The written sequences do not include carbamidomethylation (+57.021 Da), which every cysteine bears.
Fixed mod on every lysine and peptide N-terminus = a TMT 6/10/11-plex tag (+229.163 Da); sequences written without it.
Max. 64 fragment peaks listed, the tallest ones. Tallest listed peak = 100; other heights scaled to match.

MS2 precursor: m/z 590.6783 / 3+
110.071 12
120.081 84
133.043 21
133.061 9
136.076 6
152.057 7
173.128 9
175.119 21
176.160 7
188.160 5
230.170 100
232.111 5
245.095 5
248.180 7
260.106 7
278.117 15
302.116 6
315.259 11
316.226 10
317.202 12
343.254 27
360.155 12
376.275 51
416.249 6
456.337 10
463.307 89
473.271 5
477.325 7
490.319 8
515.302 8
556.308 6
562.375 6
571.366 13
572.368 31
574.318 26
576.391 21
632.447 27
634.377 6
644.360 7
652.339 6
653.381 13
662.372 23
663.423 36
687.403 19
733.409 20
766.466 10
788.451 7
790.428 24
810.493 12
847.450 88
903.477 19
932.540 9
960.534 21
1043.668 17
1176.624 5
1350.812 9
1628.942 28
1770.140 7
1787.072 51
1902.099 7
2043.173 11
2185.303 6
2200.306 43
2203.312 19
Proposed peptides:
- SPTFAGGLFSISK: high
Calculated mass: 1769.0129 Da; Matched intensity: 50%; Backbone bonds with an ion: 11 of 12; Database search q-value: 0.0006; Source protein: Polypeptide N-acetylgalactosaminyltransferase 6 (GALNT6, Q8NCL4); Location: 351-363; Neutral mass: 1769.013 Da; Residues the ladder does not order: P2-T3
Interpreted peaks:
110.071 12 none
120.081 84 Imm-F
133.043 21 none
133.061 9 none
136.076 6 none
152.057 7 none
173.128 9 none
175.119 21 none
176.160 7 none
188.160 5 none
230.170 100 tag ion
232.111 5 none
245.095 5 none
248.180 7 none
260.106 7 none
278.117 15 none
302.116 6 none
315.259 11 none
316.226 10 none
317.202 12 b1
343.254 27 none
360.155 12 none
376.275 51 y1
416.249 6 none
456.337 10 none
463.307 89 y2
473.271 5 none
477.325 7 none
490.319 8 none
515.302 8 b3
556.308 6 none
562.375 6 none
571.366 13 none
572.368 31 none
574.318 26 none
576.391 21 y3
632.447 27 none
634.377 6 a4
644.360 7 b4-H2O
652.339 6 none
653.381 13 none
662.372 23 b4
663.423 36 y4
687.403 19 none
733.409 20 b5
766.466 10 none
788.451 7 none
790.428 24 b6
810.493 12 y5
847.450 88 b7
903.477 19 none
932.540 9 a8
960.534 21 b8
1043.668 17 none
1176.624 5 b10-H2O
1350.812 9 none
1628.942 28 none
1770.140 7 none
1787.072 51 none
1902.099 7 none
2043.173 11 none
2185.303 6 none
2200.306 43 none
2203.312 19 none

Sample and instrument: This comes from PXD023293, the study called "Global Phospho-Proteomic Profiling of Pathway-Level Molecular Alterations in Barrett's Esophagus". The sample under study is from Homo sapiens. Enzyme used for proteolysis: trypsin. Spectrometer: Q Exactive HF-X. Note that fragments of known charge are reported as if singly charged.